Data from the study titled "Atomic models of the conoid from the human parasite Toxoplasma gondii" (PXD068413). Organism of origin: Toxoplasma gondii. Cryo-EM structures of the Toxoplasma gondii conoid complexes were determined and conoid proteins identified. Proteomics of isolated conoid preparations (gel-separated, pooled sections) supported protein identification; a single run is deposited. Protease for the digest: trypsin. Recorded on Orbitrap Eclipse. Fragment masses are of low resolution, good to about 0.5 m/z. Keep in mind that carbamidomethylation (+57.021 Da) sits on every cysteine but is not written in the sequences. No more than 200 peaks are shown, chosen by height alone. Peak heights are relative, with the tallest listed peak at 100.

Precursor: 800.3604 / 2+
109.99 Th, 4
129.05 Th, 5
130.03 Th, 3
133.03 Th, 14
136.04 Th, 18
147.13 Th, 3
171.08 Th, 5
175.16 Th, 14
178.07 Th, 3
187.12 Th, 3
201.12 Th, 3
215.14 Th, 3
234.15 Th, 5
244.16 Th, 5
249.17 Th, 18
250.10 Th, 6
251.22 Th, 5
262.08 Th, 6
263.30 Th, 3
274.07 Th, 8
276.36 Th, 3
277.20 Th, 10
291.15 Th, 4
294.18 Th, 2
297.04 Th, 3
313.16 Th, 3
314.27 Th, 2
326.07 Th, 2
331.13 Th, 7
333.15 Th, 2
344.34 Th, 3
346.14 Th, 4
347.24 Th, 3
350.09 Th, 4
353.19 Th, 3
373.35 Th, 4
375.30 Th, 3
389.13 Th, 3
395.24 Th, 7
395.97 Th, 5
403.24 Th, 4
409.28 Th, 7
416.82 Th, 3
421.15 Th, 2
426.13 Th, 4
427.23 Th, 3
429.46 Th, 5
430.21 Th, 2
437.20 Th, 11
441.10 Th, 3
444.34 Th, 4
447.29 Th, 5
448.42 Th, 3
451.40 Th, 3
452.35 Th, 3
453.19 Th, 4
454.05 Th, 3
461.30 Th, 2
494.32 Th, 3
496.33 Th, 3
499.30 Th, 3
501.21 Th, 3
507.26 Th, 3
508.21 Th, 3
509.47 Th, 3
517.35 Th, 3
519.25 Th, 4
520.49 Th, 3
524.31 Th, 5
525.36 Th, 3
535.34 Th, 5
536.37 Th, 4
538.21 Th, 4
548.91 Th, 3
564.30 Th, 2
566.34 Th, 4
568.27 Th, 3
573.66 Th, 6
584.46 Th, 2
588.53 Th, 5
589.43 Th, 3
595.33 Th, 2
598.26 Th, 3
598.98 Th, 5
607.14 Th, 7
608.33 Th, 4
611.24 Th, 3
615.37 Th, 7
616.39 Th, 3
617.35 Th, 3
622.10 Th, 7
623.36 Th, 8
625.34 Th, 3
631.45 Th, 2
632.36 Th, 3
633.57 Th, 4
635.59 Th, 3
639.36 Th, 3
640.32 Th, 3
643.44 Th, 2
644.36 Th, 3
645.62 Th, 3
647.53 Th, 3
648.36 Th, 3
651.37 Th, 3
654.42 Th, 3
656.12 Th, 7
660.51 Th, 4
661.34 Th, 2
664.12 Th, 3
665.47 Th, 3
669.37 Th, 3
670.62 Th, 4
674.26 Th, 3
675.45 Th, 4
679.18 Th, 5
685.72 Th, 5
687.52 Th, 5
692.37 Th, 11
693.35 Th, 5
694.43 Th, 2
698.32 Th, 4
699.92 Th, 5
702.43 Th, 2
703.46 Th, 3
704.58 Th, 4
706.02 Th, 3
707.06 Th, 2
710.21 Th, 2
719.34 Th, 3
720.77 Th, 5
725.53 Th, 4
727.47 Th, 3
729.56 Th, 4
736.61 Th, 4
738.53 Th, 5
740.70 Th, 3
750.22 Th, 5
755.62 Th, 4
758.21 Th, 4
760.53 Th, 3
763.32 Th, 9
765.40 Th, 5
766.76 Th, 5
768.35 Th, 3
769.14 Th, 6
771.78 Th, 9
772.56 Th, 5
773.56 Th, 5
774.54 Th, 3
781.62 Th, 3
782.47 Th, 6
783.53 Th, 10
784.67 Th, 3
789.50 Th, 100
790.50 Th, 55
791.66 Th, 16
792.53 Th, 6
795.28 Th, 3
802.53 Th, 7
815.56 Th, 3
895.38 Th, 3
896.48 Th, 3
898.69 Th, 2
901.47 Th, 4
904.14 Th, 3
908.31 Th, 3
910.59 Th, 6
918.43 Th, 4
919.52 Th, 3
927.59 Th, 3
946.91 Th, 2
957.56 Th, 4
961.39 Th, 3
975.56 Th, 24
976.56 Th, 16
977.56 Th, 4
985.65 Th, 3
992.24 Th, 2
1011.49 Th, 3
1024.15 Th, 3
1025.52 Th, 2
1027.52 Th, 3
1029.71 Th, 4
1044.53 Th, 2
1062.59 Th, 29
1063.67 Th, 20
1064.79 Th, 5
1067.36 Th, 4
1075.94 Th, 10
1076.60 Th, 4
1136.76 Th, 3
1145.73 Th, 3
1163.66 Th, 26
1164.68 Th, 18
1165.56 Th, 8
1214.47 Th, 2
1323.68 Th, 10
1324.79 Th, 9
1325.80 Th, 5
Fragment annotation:
175.16 → y1
249.17 → a2
277.20 → b2
409.28 → a3
437.20 → b3
524.31 → y4
595.33 → y5
625.34 → b5
654.42 → a6
692.37 → y6
693.35 → y6 13C
783.53 → a7
789.50 → y7
790.50 → y7 13C
957.56 → y9-H2O
975.56 → y9
976.56 → y9 13C
1044.53 → y10-H2O
1062.59 → y10
1063.67 → y10 13C
1076.60 → b10
1163.66 → y11
1164.68 → y11 13C
1323.68 → y12
1324.79 → y12 13C
Proposed peptides:
- YLCTSGEPPAAYDR 0.99
Calculated monoisotopic mass: 1598.7035 Da
Intensity explained: 37%
Bonds covered: 9 of 13
Protein: Doublecortin domain-containing protein (TGME49_256030, A0A125YHL5)
Observed mass: 1598.706 Da
Order not shown by the fragments: Y1-L2, G6-E7, A11-D13